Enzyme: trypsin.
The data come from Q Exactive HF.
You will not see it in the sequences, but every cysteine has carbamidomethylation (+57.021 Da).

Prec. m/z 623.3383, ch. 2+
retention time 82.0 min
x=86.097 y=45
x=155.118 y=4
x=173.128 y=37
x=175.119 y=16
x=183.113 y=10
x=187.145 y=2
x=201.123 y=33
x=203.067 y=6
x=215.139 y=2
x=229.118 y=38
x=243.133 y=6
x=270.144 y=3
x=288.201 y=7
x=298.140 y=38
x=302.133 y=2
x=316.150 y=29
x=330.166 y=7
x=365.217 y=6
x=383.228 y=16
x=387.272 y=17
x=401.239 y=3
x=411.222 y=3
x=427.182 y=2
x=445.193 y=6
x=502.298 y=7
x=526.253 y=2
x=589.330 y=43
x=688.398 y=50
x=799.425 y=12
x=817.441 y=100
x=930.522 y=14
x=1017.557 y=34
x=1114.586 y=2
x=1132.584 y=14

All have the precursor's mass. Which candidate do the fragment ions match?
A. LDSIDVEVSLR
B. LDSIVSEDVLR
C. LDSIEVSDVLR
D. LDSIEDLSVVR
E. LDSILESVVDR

(C)
Matches among the b and y ions: 8 for A, 10 for B, 12 for C, 8 for D and 7 for E.

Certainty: almost certain
Assignments:
- imm. L/I, 86.10
- y1, 175.12
- a2, 201.12
- int DS, 203.07
- int IE-CO, 215.14
- b2, 229.12
- int IE, 243.13
- y2, 288.20
- b3-H2O, 298.14
- int VSD, 302.13
- b3, 316.15
- int SIE, 330.17
- y3, 387.27
- b4-H2O, 411.22
- int DSIE, 445.19
- y4, 502.30
- y5, 589.33
- y6, 688.40
- y7-H2O, 799.43
- y7, 817.44
- y8, 930.52
- y9, 1017.56
- y10, 1132.58